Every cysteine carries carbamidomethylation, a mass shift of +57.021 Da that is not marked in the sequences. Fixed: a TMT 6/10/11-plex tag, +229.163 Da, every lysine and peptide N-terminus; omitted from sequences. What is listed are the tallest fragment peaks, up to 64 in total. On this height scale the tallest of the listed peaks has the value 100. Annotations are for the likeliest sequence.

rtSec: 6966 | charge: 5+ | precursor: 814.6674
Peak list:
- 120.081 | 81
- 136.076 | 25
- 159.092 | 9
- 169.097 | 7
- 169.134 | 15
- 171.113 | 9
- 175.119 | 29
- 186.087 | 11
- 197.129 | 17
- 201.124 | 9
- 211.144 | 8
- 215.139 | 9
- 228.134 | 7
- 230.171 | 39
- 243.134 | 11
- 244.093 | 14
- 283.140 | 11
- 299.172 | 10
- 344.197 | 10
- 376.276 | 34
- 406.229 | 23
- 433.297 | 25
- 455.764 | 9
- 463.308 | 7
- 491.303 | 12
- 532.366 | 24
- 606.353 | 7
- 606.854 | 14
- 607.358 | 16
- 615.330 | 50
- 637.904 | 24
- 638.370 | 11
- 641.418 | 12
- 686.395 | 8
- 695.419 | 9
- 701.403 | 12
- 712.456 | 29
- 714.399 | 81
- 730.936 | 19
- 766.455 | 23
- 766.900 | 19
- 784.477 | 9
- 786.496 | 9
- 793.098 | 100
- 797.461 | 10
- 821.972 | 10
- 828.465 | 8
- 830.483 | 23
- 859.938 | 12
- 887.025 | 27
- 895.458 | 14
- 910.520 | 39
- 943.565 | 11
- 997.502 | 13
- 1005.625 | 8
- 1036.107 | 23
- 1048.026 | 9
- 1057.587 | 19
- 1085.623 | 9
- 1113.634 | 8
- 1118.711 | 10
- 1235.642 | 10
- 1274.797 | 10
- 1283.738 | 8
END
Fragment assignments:
y1 +R: 175.119
y7: 1005.625
y8 +I: 1118.711
y10 +GV: 1274.797
y10 2+: 637.904
y11 2+ +D: 695.419
y12 2+ +A: 730.936
y13 2+ +A: 766.455
y14 2+ +Q: 830.483
y15 2+ +L: 887.025
y16 2+ +L: 943.565
y18 2+ +GQ: 1036.107
b5: 615.330
b6 +V: 714.399
b8 +PV: 910.520
b9 +F: 1057.587
y14-NH3 2+: 821.972
internal-VP-CO: 169.134
internal-IG: 171.113
internal-GQ: 186.087
internal-VP: 197.129
internal-SI: 201.124
internal-IE-CO: 215.139
internal-NI: 228.134
internal-IE: 243.134
internal-EN: 244.093
internal-IGQ: 299.172
internal-PVF: 344.197
imm(F): 120.081
intact tag: 230.171
Ranking: {"AAAGDVPVFIGSGASIENIGQLLQAADGVIVSSSLKR": "very likely, 90%"}
Mods: only the fixed ones | Formula: C174[13C]8H304N46[15N]2O56 | Theoretical neutral mass: 4068.2625 Da | Precursor error: +9.4 ppm | Bond coverage: 15 of 36

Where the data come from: Material from Synechococcus elongatus PCC 7942 = FACHB-805 was analysed. Recorded for this sample: strain: PCC 7942; method: TMT labelling, nanoLC-MS/MS Q Exactive HF-X, HCD DDA; mixed conditions: uninduced, 2 h induced, 4 h induced degron system (3 replicates each). The peptides result from digestion with trypsin.